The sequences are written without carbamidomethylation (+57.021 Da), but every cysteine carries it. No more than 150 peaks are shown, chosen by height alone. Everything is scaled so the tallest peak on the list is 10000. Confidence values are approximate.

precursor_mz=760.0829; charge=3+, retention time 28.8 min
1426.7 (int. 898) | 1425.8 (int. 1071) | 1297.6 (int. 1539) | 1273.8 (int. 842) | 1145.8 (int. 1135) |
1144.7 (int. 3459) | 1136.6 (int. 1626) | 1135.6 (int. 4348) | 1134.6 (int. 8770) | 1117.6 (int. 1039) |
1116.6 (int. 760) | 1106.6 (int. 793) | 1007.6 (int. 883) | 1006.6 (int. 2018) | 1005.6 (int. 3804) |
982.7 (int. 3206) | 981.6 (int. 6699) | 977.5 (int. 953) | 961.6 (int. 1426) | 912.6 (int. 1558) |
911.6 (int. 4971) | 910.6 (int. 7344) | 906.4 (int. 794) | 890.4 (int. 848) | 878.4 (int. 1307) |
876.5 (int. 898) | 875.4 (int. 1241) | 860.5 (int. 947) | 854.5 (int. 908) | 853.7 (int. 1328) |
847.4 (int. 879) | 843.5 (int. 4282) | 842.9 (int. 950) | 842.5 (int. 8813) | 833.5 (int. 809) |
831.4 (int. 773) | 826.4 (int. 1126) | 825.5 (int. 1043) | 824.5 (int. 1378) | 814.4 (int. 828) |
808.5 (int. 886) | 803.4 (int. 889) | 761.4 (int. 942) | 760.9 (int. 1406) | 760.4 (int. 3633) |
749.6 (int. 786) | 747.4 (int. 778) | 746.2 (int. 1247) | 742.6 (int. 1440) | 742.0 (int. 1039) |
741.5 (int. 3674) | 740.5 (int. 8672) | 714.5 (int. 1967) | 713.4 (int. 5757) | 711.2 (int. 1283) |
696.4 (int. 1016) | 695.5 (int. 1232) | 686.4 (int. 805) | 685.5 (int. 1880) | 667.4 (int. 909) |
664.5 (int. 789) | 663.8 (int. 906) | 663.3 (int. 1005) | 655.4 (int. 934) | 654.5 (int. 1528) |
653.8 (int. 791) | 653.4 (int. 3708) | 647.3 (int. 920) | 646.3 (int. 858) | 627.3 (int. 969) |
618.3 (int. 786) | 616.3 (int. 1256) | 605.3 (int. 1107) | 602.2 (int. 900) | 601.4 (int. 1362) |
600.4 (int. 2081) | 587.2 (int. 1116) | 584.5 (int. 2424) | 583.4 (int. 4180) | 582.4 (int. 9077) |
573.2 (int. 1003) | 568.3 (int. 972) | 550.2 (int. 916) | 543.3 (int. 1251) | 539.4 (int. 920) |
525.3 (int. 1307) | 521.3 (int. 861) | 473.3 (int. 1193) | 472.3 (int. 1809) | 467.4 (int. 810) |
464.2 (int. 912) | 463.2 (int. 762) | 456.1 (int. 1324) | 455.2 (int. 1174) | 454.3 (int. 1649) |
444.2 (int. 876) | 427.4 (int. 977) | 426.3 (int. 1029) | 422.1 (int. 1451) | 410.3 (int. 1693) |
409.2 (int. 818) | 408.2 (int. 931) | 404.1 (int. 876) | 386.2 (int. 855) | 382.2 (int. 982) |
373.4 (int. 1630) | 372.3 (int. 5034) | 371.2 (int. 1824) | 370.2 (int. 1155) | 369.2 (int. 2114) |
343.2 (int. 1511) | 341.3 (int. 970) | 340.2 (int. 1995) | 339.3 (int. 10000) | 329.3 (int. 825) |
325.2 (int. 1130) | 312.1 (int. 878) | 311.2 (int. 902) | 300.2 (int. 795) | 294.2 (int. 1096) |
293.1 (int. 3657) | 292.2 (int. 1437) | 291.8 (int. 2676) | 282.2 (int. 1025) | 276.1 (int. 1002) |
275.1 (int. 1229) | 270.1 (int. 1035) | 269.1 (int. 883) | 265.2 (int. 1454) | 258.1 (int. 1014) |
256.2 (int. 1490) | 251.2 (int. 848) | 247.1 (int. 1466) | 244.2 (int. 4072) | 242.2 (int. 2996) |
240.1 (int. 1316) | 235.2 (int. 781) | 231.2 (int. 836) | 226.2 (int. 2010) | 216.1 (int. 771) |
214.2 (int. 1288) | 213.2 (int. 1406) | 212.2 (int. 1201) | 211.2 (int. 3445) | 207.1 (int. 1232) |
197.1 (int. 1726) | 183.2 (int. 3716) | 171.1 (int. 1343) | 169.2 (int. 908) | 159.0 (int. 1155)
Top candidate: KITEAGIEYEYAGLSAPIKPK (99%)
Modified residues: none
Formula: C105H168N24O32
Calculated monoisotopic mass: 2277.2256 Da
Precursor error: +0.5 ppm
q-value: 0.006
Measured neutral mass: 2277.227 Da
Peak annotations: y2 = 244.2, y3 = 372.3, y5 = 582.4, y6 = 653.4, y7 = 740.5, y8 = 853.7, y9 = 910.6, y10 = 981.6, y11 = 1144.7, y12 = 1273.8, b2 = 242.2, b3 = 343.2, b4 = 472.3, b5 = 543.3, b6 = 600.4, b8 = 842.5, b9 = 1005.6, b10 = 1134.6, b11 = 1297.6, b13 = 1425.8, y2-H2O = 226.2, y4-H2O = 467.4, b3-H2O = 325.2, b4-H2O = 454.3, b5-H2O = 525.3, b7-H2O = 695.5, b8-H2O = 824.5, b10-H2O = 1116.6, a10 = 1106.6, b7 or b13++ = 713.4, y3 13C = 373.4, y5 13C = 583.4, y7 13C = 741.5, y8 13C = 854.5, y9 13C = 911.6, y10 13C = 982.7, b9 13C = 1006.6, b10 13C = 1135.6, y11 13C = 1145.8, b13 13C = 1426.7

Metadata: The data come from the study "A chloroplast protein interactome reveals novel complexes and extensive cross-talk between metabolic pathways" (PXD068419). The sample was taken from Chlamydomonas reinhardtii. Recorded for this sample: material: cells; genotype: expressing Venus-3xFLAG-tagged chloroplast protein; treatment: anti-FLAG affinity purification; medium: TP medium, air bubbling, 150 umol photons m-2 s-1 light; extract: FLAG pull-down eluate, in-gel tryptic digest. Proteolysis: trypsin. The instrument used was Orbitrap Fusion Lumos. Low-resolution MS/MS; allow 0.5 m/z on fragment masses.